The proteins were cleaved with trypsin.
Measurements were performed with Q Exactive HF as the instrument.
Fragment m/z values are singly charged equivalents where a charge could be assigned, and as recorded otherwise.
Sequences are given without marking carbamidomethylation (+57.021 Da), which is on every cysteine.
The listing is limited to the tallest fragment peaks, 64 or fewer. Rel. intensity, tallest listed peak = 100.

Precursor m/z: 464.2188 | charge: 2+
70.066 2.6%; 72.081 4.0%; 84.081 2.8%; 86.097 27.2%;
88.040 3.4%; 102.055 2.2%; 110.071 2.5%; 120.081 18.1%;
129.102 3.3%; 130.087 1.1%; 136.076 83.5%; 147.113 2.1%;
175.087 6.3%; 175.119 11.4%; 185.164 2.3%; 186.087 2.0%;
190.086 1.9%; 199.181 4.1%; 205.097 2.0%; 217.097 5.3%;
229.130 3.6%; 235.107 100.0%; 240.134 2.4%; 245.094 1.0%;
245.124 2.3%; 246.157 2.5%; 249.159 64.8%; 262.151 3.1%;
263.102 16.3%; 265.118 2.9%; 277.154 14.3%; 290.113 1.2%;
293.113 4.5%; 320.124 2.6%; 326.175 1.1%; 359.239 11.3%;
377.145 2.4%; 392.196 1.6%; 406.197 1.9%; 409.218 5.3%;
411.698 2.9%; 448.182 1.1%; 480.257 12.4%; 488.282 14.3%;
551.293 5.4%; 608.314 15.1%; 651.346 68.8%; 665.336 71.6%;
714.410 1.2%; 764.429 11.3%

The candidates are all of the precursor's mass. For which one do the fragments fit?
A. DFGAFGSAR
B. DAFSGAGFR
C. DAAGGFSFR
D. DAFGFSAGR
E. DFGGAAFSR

Answer: E
Matched b and y fragment ions: 6 for A, 1 for B, 2 for C, 1 for D and 11 for E.

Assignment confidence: near certain
Assignments:
88.040	a1+
120.081	Imm-F
175.119	y1+
186.087	internal GGA
205.097	internal FG
235.107	a2+
245.094	b2-H2O+
245.124	y2-NH3+
262.151	y2+
263.102	b2+
320.124	b3+
377.145	b4+
392.196	y3-NH3+
409.218	y3+
448.182	b5+
480.257	y4+
551.293	y5+
608.314	y6+
665.336	y7+